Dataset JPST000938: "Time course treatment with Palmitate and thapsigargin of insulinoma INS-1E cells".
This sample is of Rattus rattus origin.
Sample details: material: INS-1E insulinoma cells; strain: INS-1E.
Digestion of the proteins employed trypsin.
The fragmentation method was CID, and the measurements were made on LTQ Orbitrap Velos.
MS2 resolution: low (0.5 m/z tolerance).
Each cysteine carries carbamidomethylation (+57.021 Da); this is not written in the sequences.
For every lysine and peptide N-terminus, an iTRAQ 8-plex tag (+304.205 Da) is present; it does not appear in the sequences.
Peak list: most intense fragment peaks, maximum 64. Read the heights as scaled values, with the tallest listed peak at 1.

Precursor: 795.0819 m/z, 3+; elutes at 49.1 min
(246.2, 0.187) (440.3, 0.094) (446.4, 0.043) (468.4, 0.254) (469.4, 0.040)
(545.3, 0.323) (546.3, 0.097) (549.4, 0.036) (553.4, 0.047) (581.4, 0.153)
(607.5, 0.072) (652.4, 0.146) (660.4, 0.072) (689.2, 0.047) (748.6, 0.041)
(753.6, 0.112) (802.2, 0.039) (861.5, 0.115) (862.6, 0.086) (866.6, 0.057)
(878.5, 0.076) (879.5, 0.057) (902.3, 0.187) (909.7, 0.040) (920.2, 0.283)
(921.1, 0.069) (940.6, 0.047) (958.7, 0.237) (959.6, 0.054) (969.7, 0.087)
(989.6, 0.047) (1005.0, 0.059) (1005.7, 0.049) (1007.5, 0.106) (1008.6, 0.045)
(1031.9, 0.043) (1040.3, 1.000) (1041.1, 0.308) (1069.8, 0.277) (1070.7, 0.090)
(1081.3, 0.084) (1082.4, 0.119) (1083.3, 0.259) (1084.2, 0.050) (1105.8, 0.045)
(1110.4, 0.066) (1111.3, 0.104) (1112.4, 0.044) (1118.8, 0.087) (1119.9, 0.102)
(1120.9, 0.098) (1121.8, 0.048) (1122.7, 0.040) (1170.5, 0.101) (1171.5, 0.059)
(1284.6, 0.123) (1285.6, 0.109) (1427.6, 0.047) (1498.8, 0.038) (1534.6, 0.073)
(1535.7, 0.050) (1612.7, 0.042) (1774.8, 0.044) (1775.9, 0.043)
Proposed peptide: YLAEKYEW(diox)DVAEAR
ID confidence: 90%
Modified residues: dioxidation on W8
Monoisotopic mass: 2382.2317 Da
Precursor mass error: -3.3 ppm
Intensity explained: 47%
Order not fixed by the main ion series: A13-R14
Fragment ions: {"545.3": "y5", "920.2": "b9 2+", "1069.8": "b12 2+", "468.4": "b1", "958.7": "y13 2+", "246.2": "y2", "902.3": "y12 2+", "581.4": "b2", "652.4": "b3", "861.5": "y7-NH3", "753.6": "b7 2+", "1007.5": "y8", "1170.5": "y9", "546.3": "y5 13C", "440.3": "a1", "969.7": "b10 2+", "878.5": "y7", "607.5": "b5 2+", "660.4": "y6", "1171.5": "y9 13C", "1005.0": "b11 2+", "866.6": "y11 2+", "553.4": "a2", "1008.6": "y8 13C", "446.4": "y4", "469.4": "b1 13C", "802.2": "y10 2+"}